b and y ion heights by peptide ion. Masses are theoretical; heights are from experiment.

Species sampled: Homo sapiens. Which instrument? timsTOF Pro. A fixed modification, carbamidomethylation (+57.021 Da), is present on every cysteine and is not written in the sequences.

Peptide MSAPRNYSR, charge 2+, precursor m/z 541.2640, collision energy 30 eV
pk 219.080 533 <b2>
pk 290.117 554 <b3>
pk 657.314 419 <b6>
pk 695.358 999 <y5>
pk 792.411 823 <y6>
pk 820.377 424 <b7>
pk 863.448 781 <y7>

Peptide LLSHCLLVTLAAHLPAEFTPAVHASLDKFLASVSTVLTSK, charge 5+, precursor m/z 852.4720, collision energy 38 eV
pk 611.297 999 <b5>
pk 715.403 883 <b13²⁺>
pk 724.381 636 <b6>
pk 735.425 702 <y7>
pk 771.945 702 <b14²⁺>
pk 834.493 487 <y8>
pk 837.465 347 <b7>
pk 921.525 702 <y9>
pk 936.534 471 <b8>
pk 952.528 272 <y18²⁺>
pk 992.562 793 <y10>
pk 1037.581 495 <b9>
pk 1044.569 759 <b19²⁺>
pk 1086.107 685 <y21²⁺>
pk 1105.646 636 <y11>
pk 1542.882 347 <b14>

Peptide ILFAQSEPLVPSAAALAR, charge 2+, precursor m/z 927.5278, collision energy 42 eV
pk 374.244 443 <b3>
pk 445.281 566 <b4>
pk 573.340 417 <b5>
pk 660.372 513 <b6>
pk 756.436 481 <y8>
pk 789.414 539 <b7>
pk 855.505 630 <y9>
pk 886.467 465 <b8>
pk 1065.641 539 <y11>
pk 1194.684 118 <y12>
pk 1195.672 999 <b11>
pk 1409.775 406 <y14>

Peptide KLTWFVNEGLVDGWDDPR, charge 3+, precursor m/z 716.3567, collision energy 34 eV
pk 272.172 311 <y2>
pk 373.167 616 <y6²⁺>
pk 502.226 649 <y4>
pk 529.313 610 <b4>
pk 538.282 830 <b9²⁺>
pk 676.382 590 <b5>
pk 688.305 999 <y5>
pk 745.326 441 <y6>
pk 775.450 908 <b6>
pk 860.353 337 <y7>
pk 889.493 435 <b7>
pk 959.422 130 <y8>
pk 1072.506 409 <y9>
pk 1075.557 532 <b9>
pk 1129.527 324 <y10>
pk 1188.641 65 <b10>

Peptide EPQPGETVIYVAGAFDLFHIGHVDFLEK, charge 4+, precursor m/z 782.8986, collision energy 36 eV
pk 638.278 356 <b6>
pk 739.326 554 <b7>
pk 750.403 503 <y6>
pk 785.407 688 <y13²⁺>
pk 838.394 57 <b8>
pk 858.941 732 <y14²⁺>
pk 922.970 586 <y16²⁺>
pk 944.484 325 <y8>
pk 951.478 535 <b9>
pk 958.489 999 <y17²⁺>
pk 1008.023 503 <y18²⁺>
pk 1057.568 458 <y9>
pk 1089.555 382 <y19²⁺>
pk 1114.542 515 <b10>
pk 1194.627 191 <y10>
pk 1195.631 579 <y21²⁺>

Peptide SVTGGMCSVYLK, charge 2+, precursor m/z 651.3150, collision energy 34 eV
pk 260.197 828 <y2>
pk 402.198 786 <b5>
pk 423.260 999 <y3>
pk 609.361 816 <y5>
pk 693.269 445 <b7>
pk 769.391 981 <y6>
pk 900.432 518 <y7>
pk 957.453 432 <y8>
pk 1014.475 542 <y9>
pk 1042.433 305 <b10>
pk 1115.522 481 <y10>

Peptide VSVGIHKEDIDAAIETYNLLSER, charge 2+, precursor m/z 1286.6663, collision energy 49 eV
pk 593.341 565 <b6>
pk 721.436 999 <b7>
pk 850.478 555 <b8>
pk 965.505 989 <b9>
pk 1078.589 343 <b10>
pk 1193.616 656 <b11>
pk 1308.679 616 <y11>
pk 1379.717 596 <y12>

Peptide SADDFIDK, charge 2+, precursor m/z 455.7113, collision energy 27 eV
pk 262.140 414 <y2>
pk 375.224 492 <y3>
pk 389.130 435 <b4>
pk 522.292 999 <y4>
pk 637.319 269 <y5>
pk 752.346 352 <y6>
pk 823.383 290 <y7>

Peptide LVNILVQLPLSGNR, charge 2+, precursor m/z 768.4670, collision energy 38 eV
pk 327.203 675 <b3>
pk 440.287 391 <b4>
pk 546.299 577 <y5>
pk 553.371 592 <b5>
pk 643.352 540 <y6>
pk 652.439 345 <b6>
pk 756.436 427 <y7>
pk 780.498 263 <b7>
pk 884.495 999 <y8>
pk 893.582 438 <b8>
pk 983.563 829 <y9>
pk 1096.647 438 <y10>
pk 1209.731 206 <y11>
pk 1323.774 335 <y12>

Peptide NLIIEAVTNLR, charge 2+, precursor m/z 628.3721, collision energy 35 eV
pk 228.134 374 <b2>
pk 341.218 486 <b3>
pk 402.246 213 <y3>
pk 503.294 371 <y4>
pk 583.345 297 <b5>
pk 602.362 232 <y5>
pk 673.399 442 <y6>
pk 802.442 782 <y7>
pk 915.526 999 <y8>
pk 1028.610 380 <y9>

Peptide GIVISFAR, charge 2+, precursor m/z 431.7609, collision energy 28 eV
pk 270.181 659 <b3>
pk 393.224 313 <y3>
pk 480.257 810 <y4>
pk 593.341 600 <y5>
pk 692.409 999 <y6>